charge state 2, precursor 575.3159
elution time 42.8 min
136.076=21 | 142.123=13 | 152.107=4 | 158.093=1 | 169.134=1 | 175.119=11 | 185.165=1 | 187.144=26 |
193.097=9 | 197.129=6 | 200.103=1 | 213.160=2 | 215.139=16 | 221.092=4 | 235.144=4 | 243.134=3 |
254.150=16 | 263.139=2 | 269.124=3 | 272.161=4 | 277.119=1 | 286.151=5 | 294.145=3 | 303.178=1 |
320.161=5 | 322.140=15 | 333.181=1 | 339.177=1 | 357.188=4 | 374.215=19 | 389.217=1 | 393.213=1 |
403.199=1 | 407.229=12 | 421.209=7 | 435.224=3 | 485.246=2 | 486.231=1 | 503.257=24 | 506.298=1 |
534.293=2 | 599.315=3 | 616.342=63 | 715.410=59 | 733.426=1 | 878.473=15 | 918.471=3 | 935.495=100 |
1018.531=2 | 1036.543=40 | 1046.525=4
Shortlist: {"ITGYVIEAQR": "confident, 99%"}
Modifications: none
Calculated monoisotopic mass: 1148.6190 Da
Intensity explained: 93%
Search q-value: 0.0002
From protein: Titin (Ttn, A2ASS6)
Residues: 22785-22794
Protein's organism: Mus musculus
Neutral mass: 1148.617 Da
Stretches of unproven order: none
Peak labels:
  136.076 immonium Y
  158.093 y1-NH3
  175.119 y1
  185.165 internal VI-CO
  187.144 a2
  193.097 internal GY-CO
  197.129 b2-H2O
  200.103 internal AQ
  213.160 internal VI
  215.139 b2
  221.092 internal GY
  235.144 internal YV-CO
  243.134 internal IE
  254.150 b3-H2O
  263.139 internal YV
  272.161 b3
  286.151 y2-NH3
  303.178 y2
  320.161 internal GYV
  322.140 internal TGY
  357.188 y3-NH3
  374.215 y3
  407.229 a4
  421.209 internal TGYV
  435.224 b4
  485.246 y4-H2O
  486.231 y4-NH3
  503.257 y4
  506.298 a5
  534.293 b5
  599.315 y5-NH3
  616.342 y5
  715.410 y6
  878.473 y7
  918.471 y8-NH3
  935.495 y8
  1018.531 y9-H2O
  1036.543 y9

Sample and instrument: The sample is from Mus musculus. Sample details: material: soleus muscle fiber sarcoplasm, laser-microdissected; extract: tryptic digest. The enzyme used for digestion was trypsin. Data were collected on Q Exactive.